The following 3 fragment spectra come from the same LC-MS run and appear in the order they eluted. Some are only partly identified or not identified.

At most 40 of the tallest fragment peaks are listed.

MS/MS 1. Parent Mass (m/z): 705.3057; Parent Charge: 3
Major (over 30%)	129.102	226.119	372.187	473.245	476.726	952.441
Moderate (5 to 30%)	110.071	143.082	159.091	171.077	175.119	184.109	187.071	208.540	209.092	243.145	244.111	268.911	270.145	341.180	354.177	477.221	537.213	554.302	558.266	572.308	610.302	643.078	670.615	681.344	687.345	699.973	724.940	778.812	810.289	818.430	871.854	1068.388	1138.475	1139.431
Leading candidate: NKEWSSEDGEPC[Propionamide]AHPNSR 40%
Marked peaks: {"473.245": "y4", "952.441": "y8", "476.726": "y8++", "372.187": "b3", "226.119": "b2-NH3", "610.302": "y5", "243.145": "b2", "681.344": "y6", "110.071": "immonium H", "354.177": "b3-H2O", "778.812": "y14++", "159.091": "immonium W", "871.854": "y15++", "558.266": "b4", "341.180": "y6++", "175.119": "y1", "187.071": "internal GE"}

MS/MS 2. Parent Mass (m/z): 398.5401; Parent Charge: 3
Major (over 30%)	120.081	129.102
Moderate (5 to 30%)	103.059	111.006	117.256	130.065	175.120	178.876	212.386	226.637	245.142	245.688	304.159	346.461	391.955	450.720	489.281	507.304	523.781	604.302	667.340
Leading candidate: KKGAM[Oxidation]DELER with an M+1 precursor 60%
Marked peaks: {"129.102": "b2++", "175.120": "y1", "304.159": "y2"}

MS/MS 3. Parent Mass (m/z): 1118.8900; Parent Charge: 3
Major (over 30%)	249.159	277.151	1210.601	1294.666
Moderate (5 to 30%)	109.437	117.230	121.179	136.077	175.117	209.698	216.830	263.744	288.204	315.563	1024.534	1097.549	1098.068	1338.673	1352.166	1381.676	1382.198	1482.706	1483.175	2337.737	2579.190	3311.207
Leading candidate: YILSDSSPAPEFPLAYLTSEN[Deamidated]RDIWAELR 60% or YILSDSSPAPEFPLAYLTSENRDIWAELR with an M+1 precursor 10%
Deamidation and a 13C precursor both add about 1 Da.
Marked peaks, taking the likeliest candidate: {"249.159": "a2", "277.151": "b2", "1382.198": "y24++", "1338.673": "y23++", "288.204": "y2", "136.077": "immonium Y", "1098.068": "y18++", "175.117": "y1", "1024.534": "y17++"}

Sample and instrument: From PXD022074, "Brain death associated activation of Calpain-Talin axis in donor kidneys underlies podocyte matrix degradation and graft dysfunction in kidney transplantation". The sample analysed here came from Homo sapiens. Digestion was done with trypsin. Instrument used: Q Exactive HF.